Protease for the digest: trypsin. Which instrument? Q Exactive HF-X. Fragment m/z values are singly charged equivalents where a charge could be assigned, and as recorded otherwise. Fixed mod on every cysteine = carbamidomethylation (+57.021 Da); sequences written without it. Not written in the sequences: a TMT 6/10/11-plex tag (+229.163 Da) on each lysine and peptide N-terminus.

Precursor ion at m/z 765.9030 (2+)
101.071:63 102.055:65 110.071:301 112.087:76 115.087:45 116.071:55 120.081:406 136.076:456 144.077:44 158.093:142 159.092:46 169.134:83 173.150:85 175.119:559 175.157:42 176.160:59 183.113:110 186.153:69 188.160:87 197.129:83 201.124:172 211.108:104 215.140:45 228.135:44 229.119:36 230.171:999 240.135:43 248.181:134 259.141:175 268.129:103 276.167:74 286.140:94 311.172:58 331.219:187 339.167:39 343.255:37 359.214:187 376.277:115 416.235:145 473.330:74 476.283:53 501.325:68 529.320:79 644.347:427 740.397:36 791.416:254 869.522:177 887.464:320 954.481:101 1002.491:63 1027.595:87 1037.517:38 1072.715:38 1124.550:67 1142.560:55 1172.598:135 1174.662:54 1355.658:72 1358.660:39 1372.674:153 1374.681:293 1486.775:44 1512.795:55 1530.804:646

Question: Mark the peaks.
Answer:
102.06 imm. E
112.09 imm. R-NH3
120.08 imm. F
136.08 imm. Y
158.09 y1-NH3
175.12 y1
183.11 SI-H2O internal
197.13 IT-H2O internal
201.12 SI internal
215.14 IT internal
229.12 ID internal
230.17 tag ion
259.14 y2-NH3
276.17 y2
286.14 GID internal
331.22 a1
359.21 b1
416.24 b2
476.28 y4
501.33 a3
529.32 b3
644.35 b4
740.40 y6
791.42 b5
887.46 y7
954.48 b6
1002.49 y8
1037.52 b7-H2O
1124.55 b8-H2O
1142.56 b8
1172.60 y10
1530.80 precursor

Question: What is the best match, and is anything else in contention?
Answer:
#1 EGIDFYTSITR | 0.99

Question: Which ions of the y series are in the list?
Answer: y1, y2, y4, y6, y7, y8 and y10.

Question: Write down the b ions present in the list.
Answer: b1, b2, b3, b4, b5, b6 and b8.

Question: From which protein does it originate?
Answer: Heat shock 70 kDa protein 1-like (HSPA1L, P34931), residues 291 to 301 (not unique: other genes encoding it, 2).